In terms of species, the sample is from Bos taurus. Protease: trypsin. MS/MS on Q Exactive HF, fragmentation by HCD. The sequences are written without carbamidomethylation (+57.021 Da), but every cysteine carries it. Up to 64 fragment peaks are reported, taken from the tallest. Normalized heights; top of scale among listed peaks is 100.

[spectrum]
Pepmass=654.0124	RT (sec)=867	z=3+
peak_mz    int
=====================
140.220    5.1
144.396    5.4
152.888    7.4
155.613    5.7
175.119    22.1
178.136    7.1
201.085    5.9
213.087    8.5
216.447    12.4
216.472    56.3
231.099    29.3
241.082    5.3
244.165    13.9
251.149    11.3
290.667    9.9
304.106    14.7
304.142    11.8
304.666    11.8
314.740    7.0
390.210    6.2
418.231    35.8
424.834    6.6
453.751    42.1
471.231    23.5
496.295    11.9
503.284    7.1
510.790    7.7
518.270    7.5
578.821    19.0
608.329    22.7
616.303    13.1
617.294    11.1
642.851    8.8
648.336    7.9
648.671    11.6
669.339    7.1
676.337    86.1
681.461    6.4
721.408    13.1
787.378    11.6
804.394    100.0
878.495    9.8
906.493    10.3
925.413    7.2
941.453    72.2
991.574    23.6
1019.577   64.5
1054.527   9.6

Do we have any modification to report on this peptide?
Nope.

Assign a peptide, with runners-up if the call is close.
RLNSHINALHQGTQTNR
Estimated confidence: 0.99

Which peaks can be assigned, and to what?
mz,ion
175.12,y1
251.15,internal HI
304.67,b5^2+
390.21,y3
418.23,b7^2+
453.75,b8^2+
471.23,y8^2+
518.27,y4
578.82,b10^2+
608.33,b5
642.85,b11^2+
648.34,p-NH3^3+
648.67,p-NH3^3+ M+1
676.34,y6
721.41,b6
787.38,y7-NH3
804.39,y7
878.50,a8
906.49,b8
941.45,y8
991.57,a9
1019.58,b9

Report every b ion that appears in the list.
b5, b6, b7, b8, b9, b10 and b11.

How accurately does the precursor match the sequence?
Theoretical m/z = 654.0122, thus error = +0.3 ppm.

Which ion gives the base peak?
The identity of the m/z 804.394 peak is y7: the last 7 residues (QGTQTNR), charge 1+.